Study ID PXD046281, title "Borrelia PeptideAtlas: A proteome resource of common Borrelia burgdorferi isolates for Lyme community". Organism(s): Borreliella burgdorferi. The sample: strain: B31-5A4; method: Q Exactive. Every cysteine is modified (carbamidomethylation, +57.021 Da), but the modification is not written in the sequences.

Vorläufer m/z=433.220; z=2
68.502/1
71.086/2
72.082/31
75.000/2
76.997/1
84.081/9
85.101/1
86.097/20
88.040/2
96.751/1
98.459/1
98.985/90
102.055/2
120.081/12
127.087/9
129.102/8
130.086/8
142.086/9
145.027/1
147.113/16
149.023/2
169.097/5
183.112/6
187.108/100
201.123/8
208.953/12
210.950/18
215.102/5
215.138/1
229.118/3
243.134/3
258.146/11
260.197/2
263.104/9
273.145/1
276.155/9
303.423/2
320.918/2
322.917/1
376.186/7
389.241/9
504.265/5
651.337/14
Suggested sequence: N[Deamidated]VFLN[Deamidated]EK
Posterior probability: 98%
Alternative assignments: none
Modifications: deamidation on N1 and deamidation on N5 | Molecular formula: C39H60N8O14 | Calculated monoisotopic mass: 864.4229 Da | Bonds covered: 4 of 6 | Neutral mass: 864.425 Da
Fragment matches: 72.082 (Imm-V) | 84.081 (Imm-K-NH3) | 86.097 (Imm-L/I) | 88.040 (a1) | 102.055 (Imm-E) | 120.081 (Imm-F) | 129.102 (y1-H2O) | 130.086 (y1-NH3) | 147.113 (y1) | 187.108 (a2) | 201.123 (int LN[Deamidated]-CO) | 215.102 (b2) | 229.118 (int LN[Deamidated]) | 258.146 (y2-H2O) | 276.155 (y2) | 376.186 (int FLN[Deamidated]) | 504.265 (y4) | 651.337 (y5)